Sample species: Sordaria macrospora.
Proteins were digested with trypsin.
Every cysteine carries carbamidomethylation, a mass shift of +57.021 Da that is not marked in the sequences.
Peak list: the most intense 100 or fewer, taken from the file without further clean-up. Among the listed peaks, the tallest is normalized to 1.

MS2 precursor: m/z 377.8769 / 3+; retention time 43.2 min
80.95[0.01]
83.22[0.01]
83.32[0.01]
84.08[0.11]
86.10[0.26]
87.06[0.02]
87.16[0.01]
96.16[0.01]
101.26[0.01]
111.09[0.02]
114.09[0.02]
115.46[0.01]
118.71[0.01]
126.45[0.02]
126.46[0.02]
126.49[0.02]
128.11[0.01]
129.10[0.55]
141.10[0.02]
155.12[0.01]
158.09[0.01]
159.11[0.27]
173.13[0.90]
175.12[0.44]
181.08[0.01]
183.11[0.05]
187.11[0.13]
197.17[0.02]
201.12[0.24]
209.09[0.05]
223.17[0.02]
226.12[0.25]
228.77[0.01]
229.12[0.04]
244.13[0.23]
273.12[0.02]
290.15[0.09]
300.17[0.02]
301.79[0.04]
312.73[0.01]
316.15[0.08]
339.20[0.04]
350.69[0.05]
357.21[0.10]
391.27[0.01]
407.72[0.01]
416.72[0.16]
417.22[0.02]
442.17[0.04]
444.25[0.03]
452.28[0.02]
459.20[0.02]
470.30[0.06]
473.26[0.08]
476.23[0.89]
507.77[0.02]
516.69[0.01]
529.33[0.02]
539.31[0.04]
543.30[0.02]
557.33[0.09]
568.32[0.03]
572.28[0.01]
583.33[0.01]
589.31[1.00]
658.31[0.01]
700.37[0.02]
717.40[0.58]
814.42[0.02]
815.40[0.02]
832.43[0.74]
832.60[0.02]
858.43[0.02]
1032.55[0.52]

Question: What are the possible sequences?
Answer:
#1 VSLDKIWDR (prob. 99%)

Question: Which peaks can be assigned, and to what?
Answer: y1 at 175.12; y2 at 290.15; y3 at 476.23; y4 at 589.31; y5 at 717.40; y6 at 832.43; y6 2+ at 416.72; y7 2+ at 473.26; y8 at 1032.55; b2 at 187.11; y1-NH3 at 158.09; y2-NH3 at 273.12; y3-NH3 at 459.20; y4-NH3 at 572.28; y5-NH3 at 700.37; y5-NH3 2+ at 350.69; y6-H2O at 814.42; y6-NH3 at 815.40; y8-H2O 2+ at 507.77; a2 at 159.11; internal SL-CO at 173.13; internal SL-H2O at 183.11; internal SL at 201.12; internal LD at 229.12; internal DK at 244.13; internal IW at 300.17; internal SLD at 316.15; internal LDK at 357.21; internal LDKI at 470.30; internal DKIW at 543.30; immonium K-NH3 at 84.08; immonium L/I at 86.10; y6 2+ iso1 at 417.22